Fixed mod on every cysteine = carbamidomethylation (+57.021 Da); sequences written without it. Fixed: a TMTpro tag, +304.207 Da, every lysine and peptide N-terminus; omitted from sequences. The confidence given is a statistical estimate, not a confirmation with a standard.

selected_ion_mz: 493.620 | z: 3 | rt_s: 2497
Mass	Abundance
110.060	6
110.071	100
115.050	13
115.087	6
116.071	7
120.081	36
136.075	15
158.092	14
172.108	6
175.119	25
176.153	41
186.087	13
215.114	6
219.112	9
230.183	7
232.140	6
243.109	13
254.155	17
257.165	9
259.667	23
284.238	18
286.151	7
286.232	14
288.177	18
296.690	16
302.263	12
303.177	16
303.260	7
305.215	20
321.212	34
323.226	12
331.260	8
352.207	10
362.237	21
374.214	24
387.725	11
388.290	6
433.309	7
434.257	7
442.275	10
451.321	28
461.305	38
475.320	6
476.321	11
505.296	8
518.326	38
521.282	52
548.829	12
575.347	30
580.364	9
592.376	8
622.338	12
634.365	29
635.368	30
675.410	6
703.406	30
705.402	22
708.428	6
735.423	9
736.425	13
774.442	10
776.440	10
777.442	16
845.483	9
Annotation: y1 +R (175.119); y2 +G (232.140); y3 +A (303.177); y4 +A (374.214); y5 +F (521.282); y6 +L (634.365); y7 +A (705.402); y8 +A (776.440); b1 +G (362.237); b2 +V (461.305); b3 +G (518.326); b4 +G (575.347); b5 +Q (703.406); b6 +A (774.442); b7 +A (845.483); y1-NH3 (158.092); y2-NH3 (215.114); y3-NH3 (286.151); a2 (433.309); a5 (675.410); int. GGQ (243.109); Imm-F (120.081); tag ion (305.215)
Match: GVGGQAALFAAGR
Estimated probability: 99%
Modifications: only the fixed ones | Molecular formula: C59[13C]7H108N18[15N]2O18 | Theoretical neutral mass: 1477.8326 Da | Backbone bonds with an ion: 12 of 12 | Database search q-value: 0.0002 | Species: Homo sapiens | Neutral mass: 1477.838 Da

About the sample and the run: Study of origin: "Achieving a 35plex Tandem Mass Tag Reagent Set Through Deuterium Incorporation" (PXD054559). Taxonomy: Homo sapiens. Recorded for this sample: material: cells. For digestion, trypsin was used. Frag. method: HCD.